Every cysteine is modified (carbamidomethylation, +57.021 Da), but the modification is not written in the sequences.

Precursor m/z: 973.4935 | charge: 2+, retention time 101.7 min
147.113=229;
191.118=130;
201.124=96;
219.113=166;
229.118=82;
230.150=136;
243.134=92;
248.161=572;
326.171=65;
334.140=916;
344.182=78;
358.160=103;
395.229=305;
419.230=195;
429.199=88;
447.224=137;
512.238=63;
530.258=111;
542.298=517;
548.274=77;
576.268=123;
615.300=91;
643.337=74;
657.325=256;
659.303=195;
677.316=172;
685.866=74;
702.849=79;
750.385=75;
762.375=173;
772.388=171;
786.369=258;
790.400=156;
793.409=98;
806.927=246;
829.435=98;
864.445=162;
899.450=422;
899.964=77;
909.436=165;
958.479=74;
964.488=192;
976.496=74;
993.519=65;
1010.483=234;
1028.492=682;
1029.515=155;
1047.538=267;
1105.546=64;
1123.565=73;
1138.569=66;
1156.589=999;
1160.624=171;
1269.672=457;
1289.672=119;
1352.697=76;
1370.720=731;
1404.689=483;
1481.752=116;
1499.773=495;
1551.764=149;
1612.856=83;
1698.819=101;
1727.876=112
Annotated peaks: 147.113 = y1 +K | 248.161 = y2 +T | 395.229 = y3 +F | 542.298 = y4 +F | 657.325 = y5 +D | 786.369 = y6 +E | 899.450 = y7 +I | 1028.492 = y8 +E | 1156.589 = y9 +K | 1269.672 = y10 +L | 1370.720 = y11 +T | 685.866 = y11 2+ | 1499.773 = y12 +E | 750.385 = y12 2+ | 1612.856 = y13 +L | 806.927 = y13 2+ | 1727.876 = y14 +D | 864.445 = y14 2+ | 899.964 = y15 2+ +A | 219.113 = b2 +FA | 334.140 = b3 +D | 447.224 = b4 +L | 576.268 = b5 +E | 677.316 = b6 +T | 790.400 = b7 +L | 1047.538 = b9 +KE | 1160.624 = b10 +I | 1289.672 = b11 +E | 1404.689 = b12 +D | 702.849 = b12 2+ | 1551.764 = b13 +F | 1698.819 = b14 +F | 230.150 = y2-H2O | 1010.483 = y8-H2O | 1138.569 = y9-H2O | 1481.752 = y12-H2O | 659.303 = b6-H2O | 772.388 = b7-H2O | 191.118 = a2 | 419.230 = a4 | 548.274 = a5 | 964.488 = precursor-H2O 2+ | 201.124 = DL-CO internal | 229.118 = DL internal | 243.134 = LE internal | 326.171 = LET-H2O internal | 344.182 = LET internal | 358.160 = DLE internal | 429.199 = ADLE internal
Best match: FADLETLKEIEDFFTK
Conf.: high
Calculated mass: 1944.9721 Da
Mass error: +0.2 ppm
Explained intensity: 89%
Bond coverage: 15 of 15
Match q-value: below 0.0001
Protein match: Leukotriene A-4 hydrolase homolog (SMACR_09169, A0A8S9A0X3)
Protein's organism: Sordaria macrospora
Measured neutral mass: 1944.972 Da
Order not shown by the fragments: none

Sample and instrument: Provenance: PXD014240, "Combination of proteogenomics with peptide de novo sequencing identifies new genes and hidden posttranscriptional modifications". The material is from Sordaria macrospora. Experimental condition: strain: R19027 (wild type); genotype: wild type; genome: PRJNA391581; material: mycelium; time: 7 days; medium: BMM liquid medium; method: trypsin digestion, pH 8. Proteins were proteolysed with trypsin.